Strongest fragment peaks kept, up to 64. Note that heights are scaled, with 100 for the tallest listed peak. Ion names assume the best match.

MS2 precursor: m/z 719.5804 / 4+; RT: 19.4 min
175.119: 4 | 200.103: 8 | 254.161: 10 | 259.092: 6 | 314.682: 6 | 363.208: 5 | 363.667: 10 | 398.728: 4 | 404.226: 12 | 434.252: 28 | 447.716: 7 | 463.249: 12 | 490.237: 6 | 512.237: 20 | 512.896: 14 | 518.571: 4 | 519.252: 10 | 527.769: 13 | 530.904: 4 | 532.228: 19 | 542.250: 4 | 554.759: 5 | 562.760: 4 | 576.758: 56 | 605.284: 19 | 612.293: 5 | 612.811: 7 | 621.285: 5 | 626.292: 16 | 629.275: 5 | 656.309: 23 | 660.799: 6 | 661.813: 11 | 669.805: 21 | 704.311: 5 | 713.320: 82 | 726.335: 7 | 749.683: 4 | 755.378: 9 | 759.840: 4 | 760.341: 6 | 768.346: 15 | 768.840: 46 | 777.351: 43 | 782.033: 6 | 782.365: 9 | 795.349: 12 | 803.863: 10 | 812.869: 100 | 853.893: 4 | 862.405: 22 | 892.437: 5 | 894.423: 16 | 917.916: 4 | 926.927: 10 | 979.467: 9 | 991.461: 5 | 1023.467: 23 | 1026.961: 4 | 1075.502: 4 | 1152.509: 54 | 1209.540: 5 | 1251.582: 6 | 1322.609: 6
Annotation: 175.12 [y_1], 404.23 [y_4], 519.25 [y_5], 656.31 [y_6], 755.38 [y_7], 892.44 [y_8], 979.47 [y_9], 490.24 [y_9^2+], 554.76 [y_10^2+], 605.28 [y_11^2+], 669.81 [y_12^2+], 713.32 [y_13^2+], 777.35 [y_14^2+], 518.57 [y_14^3+], 812.87 [y_15^2+], 542.25 [y_15^3+], 862.41 [y_16^2+], 926.93 [y_17^2+], 1026.96 [y_19^2+], 1075.50 [y_20^2+], 749.68 [y_21^3+], 782.03 [y_22^3+], 254.16 [b_2], 532.23 [b_4], 629.28 [b_5], 726.34 [b_6], 363.67 [b_6^2+], 894.42 [b_8], 447.72 [b_8^2+], 1023.47 [b_9], 512.24 [b_9^2+], 1152.51 [b_10], 576.76 [b_10^2+], 1251.58 [b_11], 626.29 [b_11^2+], 1322.61 [b_12], 661.81 [b_12^2+], 660.80 [y_12-H2O^2+], 704.31 [y_13-H2O^2+], 768.35 [y_14-H2O^2+], 768.84 [y_14-NH3^2+], 803.86 [y_15-H2O^2+], 853.89 [y_16-NH3^2+], 917.92 [y_17-H2O^2+], 434.25 [b_4-H3PO4], 314.68 [b_6-H3PO4^2+], 363.21 [b_7-H3PO4^2+], 398.73 [b_8-H3PO4^2+], 463.25 [b_9-H3PO4^2+], 527.77 [b_10-H3PO4^2+], 760.34 [b_14-H2O^2+], 200.10 [int. AQ], 259.09 [int. EE], 621.29 [int. PPPAEE], 782.37 [y_22^3+ iso1]
Best match: RPPT(ph)PPPAEEVAQSETESHVHDSAAR
Chance of being right: 95%
Mods: phosphorylation on T4 | Elemental formula: C117H184N37O46P | Monoisotopic mass: 2874.2934 Da | Error: -0.3 ppm | Intensity explained: 94%

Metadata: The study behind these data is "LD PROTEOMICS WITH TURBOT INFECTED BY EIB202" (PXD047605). This one is from Scophthalmus maximus. The sample: material: liver lipid droplets; time: 48 hours post-injection; treatment: PBS injection (control). Peptides were produced with trypsin as the protease. Setup: Q Exactive HF, HCD.